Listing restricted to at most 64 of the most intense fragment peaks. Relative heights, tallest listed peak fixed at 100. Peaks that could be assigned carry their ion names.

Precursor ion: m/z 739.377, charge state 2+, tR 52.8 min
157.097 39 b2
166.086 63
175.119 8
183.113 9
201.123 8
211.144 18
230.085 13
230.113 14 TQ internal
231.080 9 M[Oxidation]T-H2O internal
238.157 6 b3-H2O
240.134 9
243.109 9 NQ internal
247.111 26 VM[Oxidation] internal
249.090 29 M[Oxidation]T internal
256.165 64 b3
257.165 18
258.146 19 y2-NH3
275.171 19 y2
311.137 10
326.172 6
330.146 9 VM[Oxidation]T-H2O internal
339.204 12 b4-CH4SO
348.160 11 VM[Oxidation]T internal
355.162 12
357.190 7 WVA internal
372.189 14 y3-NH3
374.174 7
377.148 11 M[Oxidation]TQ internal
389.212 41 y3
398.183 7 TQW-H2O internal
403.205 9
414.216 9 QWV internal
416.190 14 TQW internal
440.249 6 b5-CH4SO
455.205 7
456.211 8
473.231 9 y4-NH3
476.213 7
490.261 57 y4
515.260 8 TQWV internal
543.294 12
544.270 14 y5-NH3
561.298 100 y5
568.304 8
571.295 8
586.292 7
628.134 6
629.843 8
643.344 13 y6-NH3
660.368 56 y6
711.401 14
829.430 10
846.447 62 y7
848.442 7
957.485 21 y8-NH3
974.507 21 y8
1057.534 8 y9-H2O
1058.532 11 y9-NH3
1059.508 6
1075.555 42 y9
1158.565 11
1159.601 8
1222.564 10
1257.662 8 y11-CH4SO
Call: GVVM[Oxidation]TQWVATNQK [99%]
Modifications: oxidation on M4
Molecular formula: C64H104N18O20S
Bond coverage: 10 of 12
Measured neutral mass: 1476.739 Da

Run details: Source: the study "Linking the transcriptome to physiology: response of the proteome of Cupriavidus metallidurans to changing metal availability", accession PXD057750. Organism: Cupriavidus metallidurans CH34. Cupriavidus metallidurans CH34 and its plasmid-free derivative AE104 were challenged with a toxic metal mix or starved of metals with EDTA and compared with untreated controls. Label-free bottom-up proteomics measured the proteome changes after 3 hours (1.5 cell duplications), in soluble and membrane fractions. Sample details: medium: Tris-buffered mineral salt medium with sodium gluconate. Digestion was done with trypsin. Instrument used: Orbitrap Exploris 480. Fragmentation used: HCD.